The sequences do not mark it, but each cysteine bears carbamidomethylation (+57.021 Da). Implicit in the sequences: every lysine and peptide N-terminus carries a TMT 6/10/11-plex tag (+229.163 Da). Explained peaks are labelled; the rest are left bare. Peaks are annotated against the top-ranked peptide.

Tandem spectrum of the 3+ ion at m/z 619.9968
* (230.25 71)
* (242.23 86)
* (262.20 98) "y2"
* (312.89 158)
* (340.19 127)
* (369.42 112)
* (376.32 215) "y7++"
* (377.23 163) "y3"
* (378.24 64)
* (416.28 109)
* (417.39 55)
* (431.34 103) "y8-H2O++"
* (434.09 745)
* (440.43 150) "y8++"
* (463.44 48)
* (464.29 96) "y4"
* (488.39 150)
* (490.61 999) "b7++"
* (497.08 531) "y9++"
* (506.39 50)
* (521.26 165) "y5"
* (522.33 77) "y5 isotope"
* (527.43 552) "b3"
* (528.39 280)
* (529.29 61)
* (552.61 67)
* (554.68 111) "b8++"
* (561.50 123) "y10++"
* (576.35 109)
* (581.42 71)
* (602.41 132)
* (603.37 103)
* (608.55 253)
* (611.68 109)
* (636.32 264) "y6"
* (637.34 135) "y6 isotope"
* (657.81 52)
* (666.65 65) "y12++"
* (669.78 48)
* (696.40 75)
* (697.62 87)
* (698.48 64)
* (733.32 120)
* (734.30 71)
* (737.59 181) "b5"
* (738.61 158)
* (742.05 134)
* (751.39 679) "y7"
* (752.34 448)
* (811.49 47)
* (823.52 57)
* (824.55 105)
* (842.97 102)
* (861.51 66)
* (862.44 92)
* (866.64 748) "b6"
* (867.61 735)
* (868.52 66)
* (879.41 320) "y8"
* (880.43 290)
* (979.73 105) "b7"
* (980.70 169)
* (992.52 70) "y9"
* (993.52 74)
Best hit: ALLPLELQDDGSDSR (99%)
Modifications: only the fixed ones
Precursor error: +0.2 ppm
Cleavages seen: 10 of 14
Protein: Vacuolar protein sorting-associated protein 72 homolog (VPS72, Q15906)
Location: 116-130
Organism: Homo sapiens
Measured neutral mass: 1856.969 Da
Order not fixed by the main ion series: A1-L3, P4-L5, S14-R15

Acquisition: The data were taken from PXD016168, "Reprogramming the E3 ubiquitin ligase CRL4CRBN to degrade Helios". The biological material was derived from Homo sapiens. Recorded for this sample: run type: fraction series; strain: Jurkat; material: cells; health: T-cell acute lymphoblastic leukemia cell line; time: 4 hours; tmt channels: vehicle (DMSO) x3, ALV1 1 µM, ALV2 1 µM; fraction: 14. The protein sample was treated with trypsin for digestion. The peptide ions were fragmented by CID; the mass spectrometer was Orbitrap Fusion Lumos. Fragment m/z values are accurate only to about 0.5.